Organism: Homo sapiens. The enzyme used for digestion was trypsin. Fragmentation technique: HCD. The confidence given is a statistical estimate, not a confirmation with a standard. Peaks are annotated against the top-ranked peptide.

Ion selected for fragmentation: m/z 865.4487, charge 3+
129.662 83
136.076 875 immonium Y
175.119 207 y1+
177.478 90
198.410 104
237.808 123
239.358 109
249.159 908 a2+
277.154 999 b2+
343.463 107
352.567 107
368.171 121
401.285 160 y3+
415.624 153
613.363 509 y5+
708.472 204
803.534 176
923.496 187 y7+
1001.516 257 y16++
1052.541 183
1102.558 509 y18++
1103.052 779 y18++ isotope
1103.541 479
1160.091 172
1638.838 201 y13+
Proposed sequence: LYITTSLYSAWDKQFYPDLIR selected as M+1 90%
Mods: none
Theoretical neutral mass: 2592.3264 Da
Explained intensity: 72%
From protein: Methanethiol oxidase (SELENBP1, Q13228)
Protein positions: 399-419
Protein's organism: Homo sapiens
Measured neutral mass: 2593.324 Da (M+1 peak)